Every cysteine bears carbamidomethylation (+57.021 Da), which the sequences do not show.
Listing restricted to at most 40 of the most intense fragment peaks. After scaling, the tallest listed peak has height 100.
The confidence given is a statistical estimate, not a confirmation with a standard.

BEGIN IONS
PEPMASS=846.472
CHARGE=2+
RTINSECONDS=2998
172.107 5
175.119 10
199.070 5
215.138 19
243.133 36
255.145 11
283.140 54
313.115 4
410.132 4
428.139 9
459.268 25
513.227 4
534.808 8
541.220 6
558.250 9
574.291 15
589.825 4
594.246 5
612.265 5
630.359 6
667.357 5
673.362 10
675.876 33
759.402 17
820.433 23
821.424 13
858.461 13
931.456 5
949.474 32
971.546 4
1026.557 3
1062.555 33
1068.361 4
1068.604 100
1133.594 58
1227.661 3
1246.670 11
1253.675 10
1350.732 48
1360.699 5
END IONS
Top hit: ELVPGQPLVEAELAAR (very high)
Modified residues: none
Theoretical neutral mass: 1690.9254 Da
Cleavages seen: 9 of 15
Species: Amycolatopsis mediterranei
Observed mass: 1690.929 Da
Order not shown by the fragments: E1-L2, G5-Q6, A11-A15
Fragment matches: y1 (175.119), a2 (215.138), b2 (243.133), internal PGQ (283.140), y10^2 (534.808), y11-H2O^2 (589.825), y6 (630.359), y13-NH3^2 (667.357), y13^2 (675.876), y7 (759.402), y8 (858.461), y9 (971.546), y10 (1068.604), y12 (1253.675), y13 (1350.732)
Likely interfering peptide: GGSENLALEFVDQGVR, 2+, precursor 845.93. Ions: y4 (459.268), b6 (558.250), y5 (574.291), y6 (673.362), y7 (820.433), y8 (949.474), y9 (1062.555), y10 (1133.594), y11 (1246.670)

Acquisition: This sample is of Amycolatopsis mediterranei S699 origin. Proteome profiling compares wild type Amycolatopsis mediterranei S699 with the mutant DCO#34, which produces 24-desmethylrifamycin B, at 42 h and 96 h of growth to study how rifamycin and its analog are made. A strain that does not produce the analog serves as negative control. Conditions of this sample: material: cells. Protein digestion was performed with trypsin. The data come from Q Exactive.